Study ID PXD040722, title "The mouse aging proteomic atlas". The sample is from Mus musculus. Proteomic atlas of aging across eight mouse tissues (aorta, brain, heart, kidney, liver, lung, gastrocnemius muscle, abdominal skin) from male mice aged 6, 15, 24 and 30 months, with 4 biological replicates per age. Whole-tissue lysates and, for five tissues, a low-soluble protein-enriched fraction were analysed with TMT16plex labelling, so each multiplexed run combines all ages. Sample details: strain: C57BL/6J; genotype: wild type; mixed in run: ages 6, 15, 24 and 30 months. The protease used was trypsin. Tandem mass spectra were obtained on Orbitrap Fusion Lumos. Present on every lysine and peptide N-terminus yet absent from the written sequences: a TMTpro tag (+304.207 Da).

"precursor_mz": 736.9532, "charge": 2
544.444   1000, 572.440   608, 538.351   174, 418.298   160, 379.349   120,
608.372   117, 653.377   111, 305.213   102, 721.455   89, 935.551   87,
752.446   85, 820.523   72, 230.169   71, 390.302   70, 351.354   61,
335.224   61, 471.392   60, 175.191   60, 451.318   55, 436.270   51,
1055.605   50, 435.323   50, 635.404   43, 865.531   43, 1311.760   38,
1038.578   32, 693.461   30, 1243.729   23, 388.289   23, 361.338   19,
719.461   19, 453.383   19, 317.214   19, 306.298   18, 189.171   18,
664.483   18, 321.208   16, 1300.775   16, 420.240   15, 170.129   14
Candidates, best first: {"IW[+3.9949]LVDSK": "highly likely"}
PTMs: oxidation to kynurenine on W2
Chemical formula: C56[13C]14H115N11[15N]4O18
Calculated mass: 1471.8896 Da
Bond coverage: 6 of 6
Protein match: NADP-dependent malic enzyme (Me1, P06801)
Protein's organism: Mus musculus
Residues whose order the peaks leave open: none
Marked peaks:
- 451.318: y1+
- 538.351: y2+
- 653.377: y3+
- 752.446: y4+
- 865.531: y5+
- 1055.605: y6+
- 418.298: b1+
- 608.372: b2+
- 721.455: b3+
- 820.523: b4+
- 935.551: b5+
- 1038.578: y6-NH3+
- 390.302: a1+
- 693.461: a3+
- 305.213: cleaved tag